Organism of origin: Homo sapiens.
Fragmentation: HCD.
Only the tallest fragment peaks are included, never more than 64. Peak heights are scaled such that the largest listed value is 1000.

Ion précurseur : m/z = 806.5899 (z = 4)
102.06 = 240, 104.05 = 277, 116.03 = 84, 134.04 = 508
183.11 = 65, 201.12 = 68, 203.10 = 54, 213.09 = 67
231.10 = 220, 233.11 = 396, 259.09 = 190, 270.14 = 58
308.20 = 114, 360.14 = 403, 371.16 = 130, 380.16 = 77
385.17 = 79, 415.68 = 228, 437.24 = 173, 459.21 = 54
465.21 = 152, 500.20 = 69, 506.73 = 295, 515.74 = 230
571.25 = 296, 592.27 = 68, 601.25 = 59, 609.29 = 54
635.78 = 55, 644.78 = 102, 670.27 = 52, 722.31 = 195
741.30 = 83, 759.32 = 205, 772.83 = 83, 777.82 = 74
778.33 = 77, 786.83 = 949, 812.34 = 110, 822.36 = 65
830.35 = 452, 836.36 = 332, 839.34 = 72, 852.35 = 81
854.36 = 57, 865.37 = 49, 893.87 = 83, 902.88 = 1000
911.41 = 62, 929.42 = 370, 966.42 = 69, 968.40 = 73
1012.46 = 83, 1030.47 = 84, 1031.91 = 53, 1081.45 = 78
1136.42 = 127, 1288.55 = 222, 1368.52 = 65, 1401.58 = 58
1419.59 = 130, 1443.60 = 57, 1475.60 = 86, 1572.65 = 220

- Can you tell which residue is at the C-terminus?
  Aspartate (D).

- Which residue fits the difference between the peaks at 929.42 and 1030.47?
  A gap of 101.05 fits threonine (T), residue mass 101.05.

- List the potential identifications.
  - PTADDTSAAVTEEMPPLEGDDDTSRMEEVD	very high

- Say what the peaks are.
  134.04 (y1), 233.11 (y2), 865.37 (y7), 966.42 (y8), 1081.45 (y9), 1368.52 (y12), 854.36 (y15++), 902.88 (y16++), 968.40 (y17++), 270.14 (b3), 385.17 (b4), 500.20 (b5), 601.25 (b6), 759.32 (b8), 830.35 (b9), 929.42 (b10), 1030.47 (b11), 1288.55 (b13), 1419.59 (b14), 116.03 (y1-H2O), 893.87 (y16-H2O++), 670.27 (b7-H2O), 741.30 (b8-H2O), 812.34 (b9-H2O), 911.41 (b10-H2O), 1012.46 (b11-H2O), 1401.58 (b14-H2O), 183.11 (internal VT-H2O), 201.12 (internal VT), 203.10 (internal TE-CO), 213.09 (internal TE-H2O), 231.10 (internal TE), 259.09 (internal EE), 308.20 (internal PPL), 360.14 (internal TEE), 437.24 (internal PPLE), 459.21 (internal VTEE), 609.29 (internal PPLEGD), 102.06 (Imm-E), 104.05 (Imm-M)

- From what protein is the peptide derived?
  Heat shock protein HSP 90-alpha (HSP90AA1, P07900), residues 703 to 732.